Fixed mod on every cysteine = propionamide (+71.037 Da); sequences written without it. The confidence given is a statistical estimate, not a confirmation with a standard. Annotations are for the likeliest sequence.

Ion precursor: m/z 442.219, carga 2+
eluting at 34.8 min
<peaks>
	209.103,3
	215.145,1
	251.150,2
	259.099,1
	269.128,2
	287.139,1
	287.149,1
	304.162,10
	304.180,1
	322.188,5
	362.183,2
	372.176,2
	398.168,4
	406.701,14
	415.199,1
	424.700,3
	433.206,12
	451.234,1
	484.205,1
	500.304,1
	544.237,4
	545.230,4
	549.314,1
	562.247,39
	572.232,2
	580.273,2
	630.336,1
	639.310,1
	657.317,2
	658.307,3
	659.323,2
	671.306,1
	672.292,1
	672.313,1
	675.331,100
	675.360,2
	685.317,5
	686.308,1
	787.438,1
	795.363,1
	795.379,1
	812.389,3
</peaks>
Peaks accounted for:
y(2)+: 304.162
y(3)+: 433.206
y(4)+: 562.247
y(5)+: 675.331
y(6)+: 812.389
y(6)++: 406.701
b(2)+: 209.103
b(3)+: 322.188
b(4)+: 451.234
b(5)+: 580.273
y(4)-H2O+: 544.237
y(5)-H2O+: 657.317
y(5)-NH3+: 658.307
y(6)-NH3+: 795.363
b(3)-H2O+: 304.180
int HL: 251.150
int LEE: 372.176
Best hit: AHLEEER
Confidence: 99%
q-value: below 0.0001 | Specificity: one end was not made by the enzyme

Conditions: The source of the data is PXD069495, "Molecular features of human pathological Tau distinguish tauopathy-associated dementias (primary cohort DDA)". The biological material was derived from Homo sapiens. Sample details: material: cerebral cortex; clinical group: chronic traumatic encephalopathy; extract: sarkosyl-insoluble fraction. Proteolysis was carried out with trypsin. Source instrument: timsTOF Pro.